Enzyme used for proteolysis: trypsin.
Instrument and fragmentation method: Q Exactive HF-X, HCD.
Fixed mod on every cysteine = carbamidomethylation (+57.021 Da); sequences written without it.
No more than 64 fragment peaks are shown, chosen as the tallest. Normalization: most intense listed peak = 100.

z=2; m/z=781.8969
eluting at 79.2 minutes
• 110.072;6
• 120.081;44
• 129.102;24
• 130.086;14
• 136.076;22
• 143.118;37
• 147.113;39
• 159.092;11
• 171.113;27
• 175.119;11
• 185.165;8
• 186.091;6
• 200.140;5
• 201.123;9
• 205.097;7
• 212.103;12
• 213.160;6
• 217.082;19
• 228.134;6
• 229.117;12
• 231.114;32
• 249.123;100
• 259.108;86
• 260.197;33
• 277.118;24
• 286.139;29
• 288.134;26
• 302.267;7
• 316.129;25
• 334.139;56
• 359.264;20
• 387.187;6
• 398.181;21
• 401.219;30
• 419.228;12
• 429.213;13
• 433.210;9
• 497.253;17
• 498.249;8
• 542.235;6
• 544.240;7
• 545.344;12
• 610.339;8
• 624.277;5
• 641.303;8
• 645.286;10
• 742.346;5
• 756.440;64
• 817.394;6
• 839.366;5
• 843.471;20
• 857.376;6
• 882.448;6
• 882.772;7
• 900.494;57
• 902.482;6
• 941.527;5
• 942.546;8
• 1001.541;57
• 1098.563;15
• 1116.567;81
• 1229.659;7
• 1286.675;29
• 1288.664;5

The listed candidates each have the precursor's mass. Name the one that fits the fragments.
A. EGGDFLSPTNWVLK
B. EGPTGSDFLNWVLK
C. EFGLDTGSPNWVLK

C
b and y ions that find a matching peak: 4 for A, 4 for B and 13 for C.

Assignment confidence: 99%
Ion assignments: 249.123 [a2] | 259.108 [b2-H2O] | 1116.567 [y10] | 756.440 [y6] | 900.494 [y8] | 1001.541 [y9] | 334.139 [b3] | 120.081 [imm F] | 147.113 [y1] | 143.118 [int GL-CO] | 260.197 [y2] | 1286.675 [y12] | 286.139 [int GLD] | 171.113 [int GL] | 316.129 [b3-H2O] | 277.118 [b2] | 129.102 [y1-H2O] | 398.181 [int PNW] | 843.471 [y7] | 359.264 [y3] | 217.082 [int DT] | 497.253 [int PNWV] | 1098.563 [y10-H2O] | 130.086 [y1-NH3] | 429.213 [b4-H2O] | 212.103 [int PN] | 545.344 [y4] | 229.117 [int LD] | 159.092 [imm W] | 645.286 [b6-H2O] | 201.123 [int LD-CO] | 433.210 [int FGLD] | 185.165 [int VL-CO] | 610.339 [int PNWVL] | 1229.659 [y11] | 205.097 [int FG] | 544.240 [b5-H2O] | 213.160 [int VL] | 387.187 [int GLDT]